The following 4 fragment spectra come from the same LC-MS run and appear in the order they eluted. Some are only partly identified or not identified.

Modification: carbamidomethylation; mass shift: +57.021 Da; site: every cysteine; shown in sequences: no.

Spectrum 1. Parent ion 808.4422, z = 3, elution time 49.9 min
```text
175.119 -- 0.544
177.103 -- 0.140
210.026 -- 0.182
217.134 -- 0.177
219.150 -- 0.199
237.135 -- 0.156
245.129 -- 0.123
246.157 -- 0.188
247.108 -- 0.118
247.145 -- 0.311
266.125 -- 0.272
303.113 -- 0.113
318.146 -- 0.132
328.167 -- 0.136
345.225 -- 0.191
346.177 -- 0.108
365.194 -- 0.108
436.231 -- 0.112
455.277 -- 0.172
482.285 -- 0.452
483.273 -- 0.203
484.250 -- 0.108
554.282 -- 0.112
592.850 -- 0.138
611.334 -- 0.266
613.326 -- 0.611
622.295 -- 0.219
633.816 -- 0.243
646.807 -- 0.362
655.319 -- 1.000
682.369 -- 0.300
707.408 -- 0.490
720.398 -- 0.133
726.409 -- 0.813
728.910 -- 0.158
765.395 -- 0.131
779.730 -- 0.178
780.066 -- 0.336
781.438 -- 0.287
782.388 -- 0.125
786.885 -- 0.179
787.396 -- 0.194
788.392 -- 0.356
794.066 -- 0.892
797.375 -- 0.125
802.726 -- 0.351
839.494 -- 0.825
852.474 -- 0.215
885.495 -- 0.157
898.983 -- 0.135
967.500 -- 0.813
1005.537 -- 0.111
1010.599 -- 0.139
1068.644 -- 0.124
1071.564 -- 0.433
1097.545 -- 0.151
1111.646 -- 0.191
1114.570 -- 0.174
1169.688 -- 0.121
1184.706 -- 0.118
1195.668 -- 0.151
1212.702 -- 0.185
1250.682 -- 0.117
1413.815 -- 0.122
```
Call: VFVHQAVADPFTTK[Carbamyl]LLMHVAR
Match confidence: 90%
Close rivals: n/a
Order not fixed by the main ion series: V1-F2, V3-H4, P10-F11
Peak assignments:
```text
175.119 -- 0.544 "y1"
177.103 -- 0.140 "n/a"
210.026 -- 0.182 "n/a"
217.134 -- 0.177 "internal PF-CO"
219.150 -- 0.199 "a2"
237.135 -- 0.156 "internal VH"
245.129 -- 0.123 "internal PF"
246.157 -- 0.188 "y2"
247.108 -- 0.118 "n/a"
247.145 -- 0.311 "b2"
266.125 -- 0.272 "internal HQ"
303.113 -- 0.113 "n/a"
318.146 -- 0.132 "n/a"
328.167 -- 0.136 "internal PFT-H2O"
345.225 -- 0.191 "y3"
346.177 -- 0.108 "internal PFT"
365.194 -- 0.108 "internal VHQ"
436.231 -- 0.112 "internal VHQA"
455.277 -- 0.172 "a4"
482.285 -- 0.452 "y4"
483.273 -- 0.203 "b4"
484.250 -- 0.108 "b9++"
554.282 -- 0.112 "n/a"
592.850 -- 0.138 "n/a"
611.334 -- 0.266 "b5"
613.326 -- 0.611 "y5"
622.295 -- 0.219 "n/a"
633.816 -- 0.243 "n/a"
646.807 -- 0.362 "n/a"
655.319 -- 1.000 "n/a"
682.369 -- 0.300 "b6"
707.408 -- 0.490 "n/a"
720.398 -- 0.133 "y12-NH3++"
726.409 -- 0.813 "y6"
728.910 -- 0.158 "y12++"
765.395 -- 0.131 "n/a"
779.730 -- 0.178 "n/a"
780.066 -- 0.336 "n/a"
781.438 -- 0.287 "b7"
782.388 -- 0.125 "n/a"
786.885 -- 0.179 "n/a"
787.396 -- 0.194 "n/a"
788.392 -- 0.356 "n/a"
794.066 -- 0.892 "n/a"
797.375 -- 0.125 "n/a"
802.726 -- 0.351 "n/a"
839.494 -- 0.825 "y7"
852.474 -- 0.215 "b8"
885.495 -- 0.157 "n/a"
898.983 -- 0.135 "n/a"
967.500 -- 0.813 "b9"
1005.537 -- 0.111 "n/a"
1010.599 -- 0.139 "y8"
1068.644 -- 0.124 "n/a"
1071.564 -- 0.433 "n/a"
1097.545 -- 0.151 "n/a"
1111.646 -- 0.191 "y9"
1114.570 -- 0.174 "n/a"
1169.688 -- 0.121 "n/a"
1184.706 -- 0.118 "n/a"
1195.668 -- 0.151 "y10-NH3"
1212.702 -- 0.185 "y10"
1250.682 -- 0.117 "n/a"
1413.815 -- 0.122 "n/a"
```

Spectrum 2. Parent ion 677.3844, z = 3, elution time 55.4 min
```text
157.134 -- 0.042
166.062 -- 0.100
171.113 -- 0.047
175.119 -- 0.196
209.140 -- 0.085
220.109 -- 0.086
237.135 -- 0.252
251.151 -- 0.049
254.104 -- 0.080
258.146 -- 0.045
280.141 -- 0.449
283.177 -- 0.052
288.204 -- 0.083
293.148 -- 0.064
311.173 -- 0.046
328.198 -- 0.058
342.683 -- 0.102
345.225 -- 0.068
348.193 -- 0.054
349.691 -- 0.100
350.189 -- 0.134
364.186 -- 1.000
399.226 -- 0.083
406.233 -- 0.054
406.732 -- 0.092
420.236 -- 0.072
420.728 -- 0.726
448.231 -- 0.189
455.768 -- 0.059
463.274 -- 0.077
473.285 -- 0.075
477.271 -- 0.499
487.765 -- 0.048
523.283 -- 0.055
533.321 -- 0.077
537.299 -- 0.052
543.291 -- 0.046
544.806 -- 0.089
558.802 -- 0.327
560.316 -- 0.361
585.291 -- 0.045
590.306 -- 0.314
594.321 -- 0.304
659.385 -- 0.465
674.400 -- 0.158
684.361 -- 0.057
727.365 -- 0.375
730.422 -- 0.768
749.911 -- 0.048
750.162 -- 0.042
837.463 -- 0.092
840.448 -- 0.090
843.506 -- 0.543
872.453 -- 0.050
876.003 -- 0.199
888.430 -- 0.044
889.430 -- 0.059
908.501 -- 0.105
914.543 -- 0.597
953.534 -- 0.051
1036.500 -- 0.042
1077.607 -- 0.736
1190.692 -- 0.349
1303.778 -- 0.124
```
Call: [Carbamyl]-VHPGGVHLLYALAVSQGLR
Match confidence: 85%
Close rivals: n/a
Order not fixed by the main ion series: V1-H2, P3-V6
Peak assignments:
```text
157.134 -- 0.042 "n/a"
166.062 -- 0.100 "n/a"
171.113 -- 0.047 "internal AV"
175.119 -- 0.196 "y1"
209.140 -- 0.085 "internal VH-CO"
220.109 -- 0.086 "n/a"
237.135 -- 0.252 "internal VH"
251.151 -- 0.049 "internal HL"
254.104 -- 0.080 "n/a"
258.146 -- 0.045 "internal AVS"
280.141 -- 0.449 "b2"
283.177 -- 0.052 "n/a"
288.204 -- 0.083 "y2"
293.148 -- 0.064 "n/a"
311.173 -- 0.046 "internal PGGV"
328.198 -- 0.058 "y3-NH3"
342.683 -- 0.102 "n/a"
345.225 -- 0.068 "y3"
348.193 -- 0.054 "internal LYA"
349.691 -- 0.100 "n/a"
350.189 -- 0.134 "n/a"
364.186 -- 1.000 "b7++"
399.226 -- 0.083 "n/a"
406.233 -- 0.054 "n/a"
406.732 -- 0.092 "n/a"
420.236 -- 0.072 "n/a"
420.728 -- 0.726 "b8++"
448.231 -- 0.189 "internal PGGVH"
455.768 -- 0.059 "n/a"
463.274 -- 0.077 "n/a"
473.285 -- 0.075 "y4"
477.271 -- 0.499 "b9++"
487.765 -- 0.048 "n/a"
523.283 -- 0.055 "n/a"
533.321 -- 0.077 "n/a"
537.299 -- 0.052 "n/a"
543.291 -- 0.046 "y5-NH3"
544.806 -- 0.089 "n/a"
558.802 -- 0.327 "b10++"
560.316 -- 0.361 "y5"
585.291 -- 0.045 "n/a"
590.306 -- 0.314 "b6"
594.321 -- 0.304 "b11++"
659.385 -- 0.465 "y6"
674.400 -- 0.158 "n/a"
684.361 -- 0.057 "n/a"
727.365 -- 0.375 "b7"
730.422 -- 0.768 "y7"
749.911 -- 0.048 "n/a"
750.162 -- 0.042 "n/a"
837.463 -- 0.092 "n/a"
840.448 -- 0.090 "b8"
843.506 -- 0.543 "y8"
872.453 -- 0.050 "n/a"
876.003 -- 0.199 "y17++"
888.430 -- 0.044 "n/a"
889.430 -- 0.059 "n/a"
908.501 -- 0.105 "n/a"
914.543 -- 0.597 "y9"
953.534 -- 0.051 "b9"
1036.500 -- 0.042 "n/a"
1077.607 -- 0.736 "y10"
1190.692 -- 0.349 "y11"
1303.778 -- 0.124 "y12"
```

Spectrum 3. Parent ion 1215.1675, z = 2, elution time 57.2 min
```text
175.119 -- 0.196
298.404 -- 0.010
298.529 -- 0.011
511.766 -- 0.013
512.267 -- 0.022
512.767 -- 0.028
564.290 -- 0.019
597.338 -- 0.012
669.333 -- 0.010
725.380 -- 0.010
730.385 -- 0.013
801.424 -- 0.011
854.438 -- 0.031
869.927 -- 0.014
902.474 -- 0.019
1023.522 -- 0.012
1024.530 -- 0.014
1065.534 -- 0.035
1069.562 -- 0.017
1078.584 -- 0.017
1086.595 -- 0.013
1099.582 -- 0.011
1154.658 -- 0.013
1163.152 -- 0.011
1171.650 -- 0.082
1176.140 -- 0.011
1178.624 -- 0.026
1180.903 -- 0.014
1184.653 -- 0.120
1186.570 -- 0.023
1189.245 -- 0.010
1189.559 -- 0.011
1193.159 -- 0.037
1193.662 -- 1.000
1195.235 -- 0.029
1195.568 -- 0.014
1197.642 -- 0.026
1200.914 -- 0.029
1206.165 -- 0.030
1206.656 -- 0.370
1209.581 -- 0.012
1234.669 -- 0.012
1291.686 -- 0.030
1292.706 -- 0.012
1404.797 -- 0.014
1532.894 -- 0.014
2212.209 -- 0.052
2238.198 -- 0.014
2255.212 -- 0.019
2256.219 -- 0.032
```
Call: [Carbamyl]-LTPREQEKLLIYTAGQLAADR
Match confidence: 50%
Close rivals: LTPREQEK[Carbamyl]LLIYTAGQLAADR (confidence 35%)
Too few site-determining ions to place the modification firmly.
Peak assignments for the leading candidate:
```text
175.119 -- 0.196 "y1"
298.404 -- 0.010 "n/a"
298.529 -- 0.011 "n/a"
511.766 -- 0.013 "n/a"
512.267 -- 0.022 "n/a"
512.767 -- 0.028 "n/a"
564.290 -- 0.019 "n/a"
597.338 -- 0.012 "n/a"
669.333 -- 0.010 "n/a"
725.380 -- 0.010 "n/a"
730.385 -- 0.013 "y7"
801.424 -- 0.011 "y8"
854.438 -- 0.031 "n/a"
869.927 -- 0.014 "n/a"
902.474 -- 0.019 "y9"
1023.522 -- 0.012 "n/a"
1024.530 -- 0.014 "n/a"
1065.534 -- 0.035 "y10"
1069.562 -- 0.017 "n/a"
1078.584 -- 0.017 "n/a"
1086.595 -- 0.013 "y19++"
1099.582 -- 0.011 "n/a"
1154.658 -- 0.013 "n/a"
1163.152 -- 0.011 "n/a"
1171.650 -- 0.082 "n/a"
1176.140 -- 0.011 "n/a"
1178.624 -- 0.026 "y11"
1180.903 -- 0.014 "n/a"
1184.653 -- 0.120 "n/a"
1186.570 -- 0.023 "n/a"
1189.245 -- 0.010 "n/a"
1189.559 -- 0.011 "n/a"
1193.159 -- 0.037 "n/a"
1193.662 -- 1.000 "n/a"
1195.235 -- 0.029 "n/a"
1195.568 -- 0.014 "n/a"
1197.642 -- 0.026 "n/a"
1200.914 -- 0.029 "n/a"
1206.165 -- 0.030 "p-H2O++"
1206.656 -- 0.370 "p-NH3++"
1209.581 -- 0.012 "n/a"
1234.669 -- 0.012 "b10-NH3"
1291.686 -- 0.030 "n/a"
1292.706 -- 0.012 "n/a"
1404.797 -- 0.014 "y13"
1532.894 -- 0.014 "y14"
2212.209 -- 0.052 "n/a"
2238.198 -- 0.014 "b20-NH3"
2255.212 -- 0.019 "b20"
2256.219 -- 0.032 "y20-NH3"
```

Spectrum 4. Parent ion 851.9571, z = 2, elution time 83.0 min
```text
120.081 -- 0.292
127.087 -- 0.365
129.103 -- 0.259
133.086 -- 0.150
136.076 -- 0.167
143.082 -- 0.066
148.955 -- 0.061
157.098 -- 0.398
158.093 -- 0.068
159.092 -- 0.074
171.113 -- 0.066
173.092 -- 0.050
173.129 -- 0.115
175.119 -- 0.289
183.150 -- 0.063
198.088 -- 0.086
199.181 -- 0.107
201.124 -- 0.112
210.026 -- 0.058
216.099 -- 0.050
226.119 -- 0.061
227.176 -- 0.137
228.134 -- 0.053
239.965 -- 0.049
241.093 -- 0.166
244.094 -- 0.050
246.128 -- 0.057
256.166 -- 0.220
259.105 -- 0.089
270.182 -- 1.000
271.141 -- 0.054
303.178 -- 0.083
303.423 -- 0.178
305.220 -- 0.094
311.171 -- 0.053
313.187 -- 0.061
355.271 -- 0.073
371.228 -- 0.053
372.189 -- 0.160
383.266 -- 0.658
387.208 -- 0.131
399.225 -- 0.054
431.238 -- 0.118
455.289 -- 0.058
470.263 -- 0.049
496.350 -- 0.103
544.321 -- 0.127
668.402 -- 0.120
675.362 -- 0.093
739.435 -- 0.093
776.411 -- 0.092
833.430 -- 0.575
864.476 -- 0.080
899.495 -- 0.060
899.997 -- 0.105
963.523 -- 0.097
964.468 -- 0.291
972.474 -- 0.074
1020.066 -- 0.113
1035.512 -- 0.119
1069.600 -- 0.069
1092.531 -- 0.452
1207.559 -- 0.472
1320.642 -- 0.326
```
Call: [Carbamyl]-ILILDGAMGTMIQQR
Match confidence: 90%
Close rivals: n/a
Order not fixed by the main ion series: none
Peak assignments:
```text
120.081 -- 0.292 "n/a"
127.087 -- 0.365 "n/a"
129.103 -- 0.259 "a1"
133.086 -- 0.150 "n/a"
136.076 -- 0.167 "n/a"
143.082 -- 0.066 "n/a"
148.955 -- 0.061 "n/a"
157.098 -- 0.398 "b1"
158.093 -- 0.068 "y1-NH3"
159.092 -- 0.074 "n/a"
171.113 -- 0.066 "n/a"
173.092 -- 0.050 "n/a"
173.129 -- 0.115 "n/a"
175.119 -- 0.289 "y1"
183.150 -- 0.063 "n/a"
198.088 -- 0.086 "n/a"
199.181 -- 0.107 "internal LI-CO"
201.124 -- 0.112 "n/a"
210.026 -- 0.058 "n/a"
216.099 -- 0.050 "n/a"
226.119 -- 0.061 "n/a"
227.176 -- 0.137 "internal LI"
228.134 -- 0.053 "n/a"
239.965 -- 0.049 "n/a"
241.093 -- 0.166 "n/a"
244.094 -- 0.050 "internal DGA"
246.128 -- 0.057 "n/a"
256.166 -- 0.220 "n/a"
259.105 -- 0.089 "n/a"
270.182 -- 1.000 "b2"
271.141 -- 0.054 "n/a"
303.178 -- 0.083 "y2"
303.423 -- 0.178 "n/a"
305.220 -- 0.094 "n/a"
311.171 -- 0.053 "n/a"
313.187 -- 0.061 "n/a"
355.271 -- 0.073 "a3"
371.228 -- 0.053 "n/a"
372.189 -- 0.160 "n/a"
383.266 -- 0.658 "b3"
387.208 -- 0.131 "n/a"
399.225 -- 0.054 "internal ILDG"
431.238 -- 0.118 "y3"
455.289 -- 0.058 "internal LILD"
470.263 -- 0.049 "n/a"
496.350 -- 0.103 "b4"
544.321 -- 0.127 "y4"
668.402 -- 0.120 "b6"
675.362 -- 0.093 "y5"
739.435 -- 0.093 "b7"
776.411 -- 0.092 "y6"
833.430 -- 0.575 "y7"
864.476 -- 0.080 "n/a"
899.495 -- 0.060 "n/a"
899.997 -- 0.105 "n/a"
963.523 -- 0.097 "n/a"
964.468 -- 0.291 "y8"
972.474 -- 0.074 "n/a"
1020.066 -- 0.113 "n/a"
1035.512 -- 0.119 "y9"
1069.600 -- 0.069 "n/a"
1092.531 -- 0.452 "y10"
1207.559 -- 0.472 "y11"
1320.642 -- 0.326 "y12"
```

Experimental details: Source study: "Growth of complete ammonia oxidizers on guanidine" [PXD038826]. Species: Candidatus Nitrospira inopinata. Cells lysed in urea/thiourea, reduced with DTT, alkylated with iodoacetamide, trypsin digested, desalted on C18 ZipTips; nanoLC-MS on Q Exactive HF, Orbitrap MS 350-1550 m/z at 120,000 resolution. The protease used was trypsin. These are HCD spectra acquired on Q Exactive HF.